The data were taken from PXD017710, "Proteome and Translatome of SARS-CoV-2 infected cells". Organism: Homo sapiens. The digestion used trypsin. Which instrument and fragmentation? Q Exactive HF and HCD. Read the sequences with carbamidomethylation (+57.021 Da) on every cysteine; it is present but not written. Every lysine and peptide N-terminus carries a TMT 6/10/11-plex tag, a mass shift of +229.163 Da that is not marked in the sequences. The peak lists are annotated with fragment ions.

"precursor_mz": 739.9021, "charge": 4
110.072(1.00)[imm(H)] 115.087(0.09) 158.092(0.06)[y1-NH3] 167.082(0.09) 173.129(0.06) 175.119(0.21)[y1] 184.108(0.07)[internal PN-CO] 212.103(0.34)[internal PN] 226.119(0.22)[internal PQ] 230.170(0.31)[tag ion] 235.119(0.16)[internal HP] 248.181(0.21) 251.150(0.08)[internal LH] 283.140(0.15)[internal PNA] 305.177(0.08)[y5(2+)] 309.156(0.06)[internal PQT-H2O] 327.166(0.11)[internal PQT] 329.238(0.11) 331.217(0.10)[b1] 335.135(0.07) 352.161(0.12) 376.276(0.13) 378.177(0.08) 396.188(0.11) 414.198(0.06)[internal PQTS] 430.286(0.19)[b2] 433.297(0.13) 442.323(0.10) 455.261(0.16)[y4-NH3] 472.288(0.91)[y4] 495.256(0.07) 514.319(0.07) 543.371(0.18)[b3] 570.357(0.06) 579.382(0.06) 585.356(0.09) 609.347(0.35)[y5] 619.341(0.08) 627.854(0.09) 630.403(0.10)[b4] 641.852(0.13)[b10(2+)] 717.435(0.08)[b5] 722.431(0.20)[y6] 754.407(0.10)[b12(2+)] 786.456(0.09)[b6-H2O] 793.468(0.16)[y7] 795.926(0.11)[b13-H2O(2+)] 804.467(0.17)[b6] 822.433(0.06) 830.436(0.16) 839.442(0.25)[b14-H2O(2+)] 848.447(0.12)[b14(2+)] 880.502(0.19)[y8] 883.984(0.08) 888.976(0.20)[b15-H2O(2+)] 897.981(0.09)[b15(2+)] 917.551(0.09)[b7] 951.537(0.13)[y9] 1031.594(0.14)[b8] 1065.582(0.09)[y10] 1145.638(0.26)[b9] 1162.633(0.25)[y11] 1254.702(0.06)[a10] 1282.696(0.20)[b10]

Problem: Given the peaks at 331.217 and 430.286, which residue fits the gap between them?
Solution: The two peaks differ by 99.069; this matches valine (V), residue mass 99.068.

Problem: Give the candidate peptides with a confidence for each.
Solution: TVLSSSLNNHPQTSVPNASALHPSLR
Certainty: almost certain

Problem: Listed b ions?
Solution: b1, b2, b3, b4, b5, b6, b7, b8, b9, b10, b12, b14 and b15.

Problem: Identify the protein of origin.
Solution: CREB-regulated transcription coactivator 3 (CRTC3, Q6UUV7), residues 340 to 365.